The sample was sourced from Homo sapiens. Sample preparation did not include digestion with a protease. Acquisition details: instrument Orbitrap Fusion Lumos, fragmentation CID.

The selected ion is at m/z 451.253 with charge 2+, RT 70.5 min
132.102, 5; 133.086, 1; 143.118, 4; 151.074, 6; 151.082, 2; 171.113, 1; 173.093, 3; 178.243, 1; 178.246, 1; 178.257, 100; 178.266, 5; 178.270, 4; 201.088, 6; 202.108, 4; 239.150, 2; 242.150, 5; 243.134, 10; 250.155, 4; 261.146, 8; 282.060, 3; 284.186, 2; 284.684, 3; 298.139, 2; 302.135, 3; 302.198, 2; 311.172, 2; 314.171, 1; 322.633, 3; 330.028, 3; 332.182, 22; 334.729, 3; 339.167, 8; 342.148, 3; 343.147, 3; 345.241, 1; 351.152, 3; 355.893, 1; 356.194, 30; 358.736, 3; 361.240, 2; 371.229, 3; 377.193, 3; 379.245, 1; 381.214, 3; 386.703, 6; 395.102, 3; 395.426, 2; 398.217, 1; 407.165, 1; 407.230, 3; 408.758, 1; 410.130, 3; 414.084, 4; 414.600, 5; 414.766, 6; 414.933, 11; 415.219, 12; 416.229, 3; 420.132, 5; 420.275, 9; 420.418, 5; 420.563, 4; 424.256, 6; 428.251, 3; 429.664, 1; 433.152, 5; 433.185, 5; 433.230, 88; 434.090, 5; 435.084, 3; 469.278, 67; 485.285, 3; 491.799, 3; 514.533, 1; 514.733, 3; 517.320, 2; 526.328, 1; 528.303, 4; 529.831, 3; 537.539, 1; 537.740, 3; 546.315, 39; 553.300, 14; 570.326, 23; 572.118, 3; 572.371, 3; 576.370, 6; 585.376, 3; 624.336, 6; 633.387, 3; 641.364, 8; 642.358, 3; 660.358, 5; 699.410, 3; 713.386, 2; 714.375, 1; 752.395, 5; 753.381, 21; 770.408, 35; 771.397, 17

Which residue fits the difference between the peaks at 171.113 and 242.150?
The observed gap, 71.037, agrees with the residue mass of alanine (A), 71.037.

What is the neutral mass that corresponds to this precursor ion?
With 1.00728 as the proton mass, (m/z − 1.00728) × 2 = 900.491 Da.

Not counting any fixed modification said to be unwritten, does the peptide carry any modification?
No modifications to list.

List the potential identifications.
GLANLTAEL (firm, 99%)

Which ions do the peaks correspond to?
y1 = 132.102 | a2 = 143.118 | b2 = 171.113 | internal-TA = 173.093 | internal-AE = 201.088 | b3 = 242.150 | y2-H2O = 243.134 | y2 = 261.146 | internal-TAE = 302.135 | y3-H2O = 314.171 | y3 = 332.182 | b4-NH3 = 339.167 | b4 = 356.194 | y4-H2O = 415.219 | y4 = 433.230 | b5 = 469.278 | y5-H2O = 528.303 | y5 = 546.315 | b6-NH3 = 553.300 | b6 = 570.326 | b7-NH3 = 624.336 | b7 = 641.364 | y6 = 660.358 | y7-H2O = 713.386 | y7-NH3 = 714.375 | b8-H2O = 752.395 | b8-NH3 = 753.381 | b8 = 770.408

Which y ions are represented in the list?
y1, y2, y3, y4, y5 and y6.